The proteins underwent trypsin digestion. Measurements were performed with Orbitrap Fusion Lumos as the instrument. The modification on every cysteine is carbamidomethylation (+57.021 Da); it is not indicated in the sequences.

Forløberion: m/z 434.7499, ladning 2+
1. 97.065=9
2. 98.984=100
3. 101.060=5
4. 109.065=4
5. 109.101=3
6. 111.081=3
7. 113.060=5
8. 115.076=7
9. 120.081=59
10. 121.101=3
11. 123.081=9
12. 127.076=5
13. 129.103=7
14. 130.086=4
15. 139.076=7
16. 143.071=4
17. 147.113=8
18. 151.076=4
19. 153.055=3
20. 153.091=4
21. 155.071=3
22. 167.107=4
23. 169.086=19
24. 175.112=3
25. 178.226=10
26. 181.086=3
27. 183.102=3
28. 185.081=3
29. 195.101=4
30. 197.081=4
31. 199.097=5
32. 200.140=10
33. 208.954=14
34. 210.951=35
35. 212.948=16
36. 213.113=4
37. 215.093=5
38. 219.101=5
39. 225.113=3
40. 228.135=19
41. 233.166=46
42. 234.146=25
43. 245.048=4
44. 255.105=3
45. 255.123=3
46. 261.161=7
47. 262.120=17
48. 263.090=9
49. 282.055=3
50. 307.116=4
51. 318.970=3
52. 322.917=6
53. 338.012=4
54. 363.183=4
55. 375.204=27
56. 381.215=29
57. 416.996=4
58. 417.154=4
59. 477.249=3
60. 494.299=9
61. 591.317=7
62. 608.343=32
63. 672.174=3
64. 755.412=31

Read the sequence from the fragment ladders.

Precursor (2+) at m/z 434.7499: neutral mass 867.485 Da.

Series: y; read from: C-terminus; start: water plus a proton (19.018):
y1 147.113: +128.095 = K
y2 234.146: +87.033 = S
y3 381.215: +147.069 = F
y4 494.299: +113.084 = L/I
y5 608.343: +114.044 = N
y6 755.412: +147.069 = F
Remainder from the last y ion to MH+: 113.08 = L/I

The b ions, taken from the N-terminus, build up from a proton (1.007):
b2 261.161: +260.154 = possibly F + L/I (order not shown)
b3 375.204: +114.043 = N

Result: LFNLFSK, 867.485 Da (calculated). Telling L from I takes more than these masses.

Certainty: very strong
Labelled peaks: y1 147.11 | y2 234.15 | y3 381.22 | y4 494.30 | y5 608.34 | y6 755.41 | b2 261.16 | b3 375.20 | y1-H2O 129.10 | y1-NH3 130.09 | y5-NH3 591.32 | a2 233.17 | F immonium 120.08